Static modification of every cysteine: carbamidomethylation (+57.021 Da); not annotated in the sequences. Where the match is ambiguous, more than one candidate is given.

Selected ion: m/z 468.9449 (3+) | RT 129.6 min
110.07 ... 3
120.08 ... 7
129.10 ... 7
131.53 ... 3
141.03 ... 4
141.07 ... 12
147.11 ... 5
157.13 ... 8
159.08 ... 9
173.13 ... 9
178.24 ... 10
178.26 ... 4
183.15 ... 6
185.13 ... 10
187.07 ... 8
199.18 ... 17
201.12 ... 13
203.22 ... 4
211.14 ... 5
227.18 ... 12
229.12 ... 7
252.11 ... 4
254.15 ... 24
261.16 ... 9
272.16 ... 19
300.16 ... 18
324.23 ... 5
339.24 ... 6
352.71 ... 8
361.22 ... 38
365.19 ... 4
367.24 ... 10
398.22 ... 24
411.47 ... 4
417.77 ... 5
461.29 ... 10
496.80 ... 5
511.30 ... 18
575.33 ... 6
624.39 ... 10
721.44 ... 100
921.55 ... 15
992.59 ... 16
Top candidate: ADILASLPLLHNK
Reliability: 99%
Chemical formula: C64H109N17O18
Calculated mass: 1403.8136 Da
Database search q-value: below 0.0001
From protein: Phosphoethanolamine N-methyltransferase 1 (pmt-1, Q23552)
Residues: 55-67
Protein's organism: Caenorhabditis elegans
Observed mass: 1403.813 Da
Fragment matches: 147.11 -> y1 +K, 261.16 -> y2 +N, 398.22 -> y3 +H, 511.30 -> y4 +L, 624.39 -> y5 +L, 721.44 -> y6 +P, 361.22 -> y6++, 417.77 -> y7++ +L, 921.55 -> y8 +S, 992.59 -> y9 +A, 496.80 -> y9++, 187.07 -> b2 +AD, 300.16 -> b3 +I, 129.10 -> y1-H2O, 352.71 -> y6-NH3++, 159.08 -> a2, 272.16 -> a3, 157.13 -> LA-CO internal, 173.13 -> SL-CO internal, 183.15 -> LP-CO internal, 185.13 -> LA internal, 199.18 -> IL-CO internal, 201.12 -> SL internal, 211.14 -> LP internal, 227.18 -> IL internal, 229.12 -> DI internal, 252.11 -> HN internal, 324.23 -> LPL internal, 461.29 -> PLLH internal, 575.33 -> PLLHN internal, 110.07 -> imm. H

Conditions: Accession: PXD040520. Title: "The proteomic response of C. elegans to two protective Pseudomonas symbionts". This one is from Caenorhabditis elegans. Protease used: trypsin. Precursors were fragmented using HCD; instrument: Orbitrap Fusion Lumos.